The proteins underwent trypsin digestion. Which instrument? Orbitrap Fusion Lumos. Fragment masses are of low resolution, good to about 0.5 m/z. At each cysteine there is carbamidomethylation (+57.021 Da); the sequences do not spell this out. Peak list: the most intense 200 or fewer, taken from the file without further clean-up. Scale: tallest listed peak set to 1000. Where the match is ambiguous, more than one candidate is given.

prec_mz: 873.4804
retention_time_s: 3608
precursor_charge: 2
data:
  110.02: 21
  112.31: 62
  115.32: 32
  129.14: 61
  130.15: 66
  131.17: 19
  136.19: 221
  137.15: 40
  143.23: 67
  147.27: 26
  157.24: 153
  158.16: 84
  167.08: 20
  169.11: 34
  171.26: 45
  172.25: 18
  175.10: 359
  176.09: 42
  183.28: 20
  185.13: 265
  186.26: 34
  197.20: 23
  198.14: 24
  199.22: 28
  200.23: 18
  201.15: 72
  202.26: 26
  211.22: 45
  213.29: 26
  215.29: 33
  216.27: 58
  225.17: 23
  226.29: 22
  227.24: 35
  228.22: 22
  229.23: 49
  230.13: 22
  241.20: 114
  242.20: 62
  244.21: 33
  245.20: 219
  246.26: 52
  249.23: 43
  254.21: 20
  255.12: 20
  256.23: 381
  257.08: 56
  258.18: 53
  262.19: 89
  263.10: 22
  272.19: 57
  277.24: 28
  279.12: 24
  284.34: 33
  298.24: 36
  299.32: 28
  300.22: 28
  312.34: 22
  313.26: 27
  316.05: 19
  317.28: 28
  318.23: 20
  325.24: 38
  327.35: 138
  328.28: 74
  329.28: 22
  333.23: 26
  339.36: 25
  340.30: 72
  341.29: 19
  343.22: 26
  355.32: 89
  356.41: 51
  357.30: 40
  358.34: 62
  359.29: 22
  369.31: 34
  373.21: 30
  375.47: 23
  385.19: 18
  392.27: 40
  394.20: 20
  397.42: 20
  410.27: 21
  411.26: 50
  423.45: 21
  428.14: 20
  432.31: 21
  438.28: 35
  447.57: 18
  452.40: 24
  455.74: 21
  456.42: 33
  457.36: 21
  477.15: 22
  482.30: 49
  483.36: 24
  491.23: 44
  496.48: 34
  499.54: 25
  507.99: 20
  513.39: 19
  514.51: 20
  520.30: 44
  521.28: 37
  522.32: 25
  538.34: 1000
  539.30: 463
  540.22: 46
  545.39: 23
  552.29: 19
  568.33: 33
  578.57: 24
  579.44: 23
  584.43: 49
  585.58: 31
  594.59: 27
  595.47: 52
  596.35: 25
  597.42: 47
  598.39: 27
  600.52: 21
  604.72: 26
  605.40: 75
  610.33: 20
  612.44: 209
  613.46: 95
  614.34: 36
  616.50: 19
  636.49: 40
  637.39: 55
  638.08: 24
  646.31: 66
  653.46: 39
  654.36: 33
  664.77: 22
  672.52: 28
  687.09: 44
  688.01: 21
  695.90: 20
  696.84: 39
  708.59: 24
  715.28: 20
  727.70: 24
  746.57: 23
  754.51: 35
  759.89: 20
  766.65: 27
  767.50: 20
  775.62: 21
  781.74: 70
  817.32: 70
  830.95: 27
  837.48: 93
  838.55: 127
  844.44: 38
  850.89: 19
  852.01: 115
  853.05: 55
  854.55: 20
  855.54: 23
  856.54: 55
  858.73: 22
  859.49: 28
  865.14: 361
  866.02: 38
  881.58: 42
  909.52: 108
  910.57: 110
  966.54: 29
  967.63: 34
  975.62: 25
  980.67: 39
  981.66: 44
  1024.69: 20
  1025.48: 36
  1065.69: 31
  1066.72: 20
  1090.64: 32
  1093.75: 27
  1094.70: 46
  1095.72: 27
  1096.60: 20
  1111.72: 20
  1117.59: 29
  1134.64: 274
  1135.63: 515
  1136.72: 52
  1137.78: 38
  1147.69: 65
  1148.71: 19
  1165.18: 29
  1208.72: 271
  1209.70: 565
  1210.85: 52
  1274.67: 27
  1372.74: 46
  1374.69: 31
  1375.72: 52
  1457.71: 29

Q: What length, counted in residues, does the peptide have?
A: Residues: 16.

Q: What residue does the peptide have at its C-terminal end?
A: R = arginine.

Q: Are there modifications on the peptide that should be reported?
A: No, nothing to report.

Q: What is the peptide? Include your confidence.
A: IAAVTRPAEAIDYISR (prob. 0.99)

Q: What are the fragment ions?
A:
136.19 Y immonium
157.24 a2 or y1-H2O
175.10 y1
185.13 b2
244.21 y2-H2O
245.20 y2-NH3
256.23 b3
262.19 y2
327.35 a4
355.32 b4
438.28 b5-H2O
520.30 y4-H2O
538.34 y4
539.30 y4+i
584.43 a6
595.47 b6-NH3
596.35 b6-NH3+i
612.44 b6
613.46 b6+i
653.46 y5
837.48 y7
909.52 b9
966.54 y8
980.67 b10
1093.75 b11
1117.59 y10-NH3
1134.64 y10
1208.72 b12